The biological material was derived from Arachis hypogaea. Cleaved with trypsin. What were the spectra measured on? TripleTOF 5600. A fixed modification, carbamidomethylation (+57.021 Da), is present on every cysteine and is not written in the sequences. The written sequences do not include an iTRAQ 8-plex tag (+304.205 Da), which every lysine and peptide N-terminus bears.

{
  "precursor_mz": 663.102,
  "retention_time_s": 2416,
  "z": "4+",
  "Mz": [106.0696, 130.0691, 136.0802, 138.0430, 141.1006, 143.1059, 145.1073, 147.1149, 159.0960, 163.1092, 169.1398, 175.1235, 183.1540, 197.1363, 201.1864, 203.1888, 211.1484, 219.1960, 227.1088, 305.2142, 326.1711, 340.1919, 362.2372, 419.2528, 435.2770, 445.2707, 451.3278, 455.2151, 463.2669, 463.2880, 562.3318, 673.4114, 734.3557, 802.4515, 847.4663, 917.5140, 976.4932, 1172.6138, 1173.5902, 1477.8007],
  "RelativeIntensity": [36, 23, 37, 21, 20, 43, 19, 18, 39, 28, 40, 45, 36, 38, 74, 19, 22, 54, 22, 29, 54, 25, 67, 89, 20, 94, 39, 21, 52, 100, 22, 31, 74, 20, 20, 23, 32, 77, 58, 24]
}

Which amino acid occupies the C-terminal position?
It is arginine (R).

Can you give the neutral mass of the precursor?
2648.379 Da, obtained as 4 × (m/z − 1.00728).

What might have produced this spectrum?
GTPLEDQKPVEIWEMIR (near certain)

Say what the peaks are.
734.3557 (y5), 847.4663 (y6 +I), 976.4932 (y7 +E), 1172.6138 (y9 +PV), 362.2372 (b1 +G), 463.2880 (b2 +T), 673.4114 (b4 +PL), 802.4515 (b5 +E), 445.2707 (b2-H2O), 326.1711 (internal PVE), 455.2151 (internal PLED), 305.2142 (intact tag)